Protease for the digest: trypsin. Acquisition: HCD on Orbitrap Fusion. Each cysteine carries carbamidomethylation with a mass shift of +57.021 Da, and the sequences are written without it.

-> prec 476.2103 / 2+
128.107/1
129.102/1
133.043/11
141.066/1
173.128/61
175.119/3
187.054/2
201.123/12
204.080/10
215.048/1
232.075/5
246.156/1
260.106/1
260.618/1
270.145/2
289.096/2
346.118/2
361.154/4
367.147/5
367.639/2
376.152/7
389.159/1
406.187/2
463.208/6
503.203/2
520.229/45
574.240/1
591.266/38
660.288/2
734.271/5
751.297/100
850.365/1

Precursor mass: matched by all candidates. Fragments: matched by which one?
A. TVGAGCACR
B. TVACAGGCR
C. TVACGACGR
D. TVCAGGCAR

It's D: TVCAGGCAR. The matched b and y ions number 6 for A, 7 for B, 8 for C and 12 for D.

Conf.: secure, 99%
Peak identities: 133.043 = C(cam) immonium; 173.128 = a2; 175.119 = y1; 201.123 = b2; 204.080 = int. CA-CO; 232.075 = int. CA; 246.156 = y2; 260.106 = int. VC; 260.618 = y5^2; 289.096 = int. CAG; 346.118 = int. CAGG; 361.154 = b3; 367.639 = y7-NH3^2; 376.152 = y7^2; 389.159 = y3-NH3; 406.187 = y3; 463.208 = y4; 503.203 = y5-NH3; 520.229 = y5; 574.240 = y6-NH3; 591.266 = y6; 734.271 = y7-NH3; 751.297 = y7; 850.365 = y8